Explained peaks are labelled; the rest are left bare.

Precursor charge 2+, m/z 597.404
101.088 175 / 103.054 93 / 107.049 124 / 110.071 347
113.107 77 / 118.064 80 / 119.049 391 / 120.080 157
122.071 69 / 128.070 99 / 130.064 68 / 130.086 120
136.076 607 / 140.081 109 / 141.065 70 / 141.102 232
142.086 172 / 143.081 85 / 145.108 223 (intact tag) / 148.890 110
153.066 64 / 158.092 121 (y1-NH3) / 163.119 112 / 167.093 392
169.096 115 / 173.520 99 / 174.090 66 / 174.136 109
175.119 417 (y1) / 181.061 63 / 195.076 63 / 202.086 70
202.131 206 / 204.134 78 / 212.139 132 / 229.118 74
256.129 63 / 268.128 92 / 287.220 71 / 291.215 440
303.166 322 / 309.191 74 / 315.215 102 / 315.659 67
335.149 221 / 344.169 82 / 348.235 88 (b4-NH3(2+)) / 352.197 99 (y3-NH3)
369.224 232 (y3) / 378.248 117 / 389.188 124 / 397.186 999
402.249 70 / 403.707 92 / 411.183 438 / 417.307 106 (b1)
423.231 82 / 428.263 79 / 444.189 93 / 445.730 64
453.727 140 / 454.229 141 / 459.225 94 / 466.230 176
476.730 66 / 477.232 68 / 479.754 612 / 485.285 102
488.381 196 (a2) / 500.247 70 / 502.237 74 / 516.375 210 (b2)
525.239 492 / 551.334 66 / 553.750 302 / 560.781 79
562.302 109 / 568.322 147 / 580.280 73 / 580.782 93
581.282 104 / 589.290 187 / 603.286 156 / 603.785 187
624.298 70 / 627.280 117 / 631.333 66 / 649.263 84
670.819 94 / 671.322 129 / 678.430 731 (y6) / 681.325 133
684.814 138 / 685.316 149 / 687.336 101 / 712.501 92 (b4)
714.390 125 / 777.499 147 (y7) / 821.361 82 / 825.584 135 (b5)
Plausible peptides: {"[iTRAQ4plex]-K[iTRAQ4plex]VPVIPPR": "firm"}
Modifications: an iTRAQ 4-plex tag on the N-terminus and an iTRAQ 4-plex tag on K1; Chemical formula: C51[13C]6H100N14[15N]2O11; Explained intensity: 17%; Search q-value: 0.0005; Source protein: Prolargin (PRELP, P51888); Observed mass: 1192.793 Da

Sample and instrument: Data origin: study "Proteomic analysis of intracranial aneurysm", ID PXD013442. Biological source: Homo sapiens. The sample: material: brain vessel tissue; groups in itraq mix: control and three intracranial aneurysm subgroups (pooled). Enzyme: trypsin. MS/MS on LTQ Orbitrap, fragmentation by HCD.